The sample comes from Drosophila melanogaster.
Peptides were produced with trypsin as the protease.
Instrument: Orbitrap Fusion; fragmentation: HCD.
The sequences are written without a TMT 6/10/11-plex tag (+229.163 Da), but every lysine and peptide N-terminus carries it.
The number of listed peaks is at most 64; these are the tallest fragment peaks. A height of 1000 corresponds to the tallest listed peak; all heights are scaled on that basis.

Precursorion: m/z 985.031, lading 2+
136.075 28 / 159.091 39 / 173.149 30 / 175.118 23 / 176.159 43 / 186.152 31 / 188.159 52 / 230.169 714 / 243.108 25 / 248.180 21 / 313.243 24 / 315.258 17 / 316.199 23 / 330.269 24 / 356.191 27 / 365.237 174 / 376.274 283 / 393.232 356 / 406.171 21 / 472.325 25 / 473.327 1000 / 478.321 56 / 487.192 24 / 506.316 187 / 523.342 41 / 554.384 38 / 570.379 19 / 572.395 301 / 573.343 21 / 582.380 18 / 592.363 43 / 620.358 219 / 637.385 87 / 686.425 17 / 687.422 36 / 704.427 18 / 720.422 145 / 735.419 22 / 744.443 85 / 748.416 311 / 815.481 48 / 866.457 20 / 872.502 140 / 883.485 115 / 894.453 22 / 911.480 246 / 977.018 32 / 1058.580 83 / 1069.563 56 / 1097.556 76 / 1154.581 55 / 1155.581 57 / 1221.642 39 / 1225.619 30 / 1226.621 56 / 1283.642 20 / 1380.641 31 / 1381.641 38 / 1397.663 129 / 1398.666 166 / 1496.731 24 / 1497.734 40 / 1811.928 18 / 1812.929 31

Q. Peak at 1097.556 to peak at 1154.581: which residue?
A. The match is glycine (G): gap 57.025, residue mass 57.021.

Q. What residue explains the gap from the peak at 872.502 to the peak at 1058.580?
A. The gap comes to 186.078. The residue that fits is tryptophan (W), residue mass 186.079.

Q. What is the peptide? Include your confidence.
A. YLNQYWGAGDVPK
Match confidence: secure

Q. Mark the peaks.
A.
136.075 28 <Imm-Y> / 159.091 39 <Imm-W> / 173.149 30 <unassigned> / 175.118 23 <unassigned> / 176.159 43 <unassigned> / 186.152 31 <unassigned> / 188.159 52 <unassigned> / 230.169 714 <cleaved tag> / 243.108 25 <int NQ> / 248.180 21 <unassigned> / 313.243 24 <unassigned> / 315.258 17 <unassigned> / 316.199 23 <unassigned> / 330.269 24 <unassigned> / 356.191 27 <int LNQ> / 365.237 174 <a1> / 376.274 283 <y1> / 393.232 356 <b1> / 406.171 21 <int NQY> / 472.325 25 <unassigned> / 473.327 1000 <y2> / 478.321 56 <a2> / 487.192 24 <unassigned> / 506.316 187 <b2> / 523.342 41 <unassigned> / 554.384 38 <y3-H2O> / 570.379 19 <unassigned> / 572.395 301 <y3> / 573.343 21 <unassigned> / 582.380 18 <unassigned> / 592.363 43 <a3> / 620.358 219 <b3> / 637.385 87 <unassigned> / 686.425 17 <unassigned> / 687.422 36 <y4> / 704.427 18 <unassigned> / 720.422 145 <a4> / 735.419 22 <unassigned> / 744.443 85 <y5> / 748.416 311 <b4> / 815.481 48 <y6> / 866.457 20 <unassigned> / 872.502 140 <y7> / 883.485 115 <a5> / 894.453 22 <b5-NH3> / 911.480 246 <b5> / 977.018 32 <unassigned> / 1058.580 83 <y8> / 1069.563 56 <a6> / 1097.556 76 <b6> / 1154.581 55 <b7> / 1155.581 57 <b7 iso1> / 1221.642 39 <y9> / 1225.619 30 <b8> / 1226.621 56 <unassigned> / 1283.642 20 <unassigned> / 1380.641 31 <b10-NH3> / 1381.641 38 <b10-NH3 iso1> / 1397.663 129 <b10> / 1398.666 166 <b10 iso1> / 1496.731 24 <b11> / 1497.734 40 <b11 iso1> / 1811.928 18 <unassigned> / 1812.929 31 <unassigned>

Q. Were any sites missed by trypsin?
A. No, none.

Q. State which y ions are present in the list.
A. y1, y2, y3, y4, y5, y6, y7, y8 and y9.